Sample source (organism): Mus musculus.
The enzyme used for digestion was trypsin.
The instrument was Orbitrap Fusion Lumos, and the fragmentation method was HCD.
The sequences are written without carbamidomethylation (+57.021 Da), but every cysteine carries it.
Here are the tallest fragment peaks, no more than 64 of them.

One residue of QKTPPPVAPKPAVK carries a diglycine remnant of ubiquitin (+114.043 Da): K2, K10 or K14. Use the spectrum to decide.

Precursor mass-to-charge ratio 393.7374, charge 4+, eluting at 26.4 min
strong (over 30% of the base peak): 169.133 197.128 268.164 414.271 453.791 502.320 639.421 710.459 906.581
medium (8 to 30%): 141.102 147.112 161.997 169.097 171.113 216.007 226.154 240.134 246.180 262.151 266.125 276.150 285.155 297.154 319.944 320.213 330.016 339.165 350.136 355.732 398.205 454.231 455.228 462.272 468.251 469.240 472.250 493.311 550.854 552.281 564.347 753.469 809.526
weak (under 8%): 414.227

It is on K2, making the peptide QK(gg)TPPPVAPKPAVK. Checked against y9^2 at 453.791, y6 at 639.421 and y7 at 710.459: K2 fits, no fit for K10. On the basis of y4 at 414.271, y6 at 639.421 and y7 at 710.459, the site that fits is K2, not K14.

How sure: 0.99
Peak annotations:
| m/z | ion |
|---|---|
| 147.112 | y1 |
| 246.180 | y2 |
| 414.271 | y4 |
| 639.421 | y6 |
| 320.213 | y6^2 |
| 710.459 | y7 |
| 355.732 | y7^2 |
| 809.526 | y8 |
| 906.581 | y9 |
| 453.791 | y9^2 |
| 502.320 | y10^2 |
| 550.854 | y11^2 |
| 472.250 | b3 |
| 285.155 | b4^2 |
| 455.228 | b3-17 |
| 552.281 | b4-17 |
| 276.150 | b4-18^2 |
| 141.102 | AP-28 internal |
| 169.097 | AP internal |
| 169.133 | PV-28 internal |
| 171.113 | VA internal |
| 197.128 | PV internal |
| 226.154 | PK internal |
| 268.164 | PVA internal |
| 462.272 | PPPVA internal |
| 493.311 | PVAPK internal |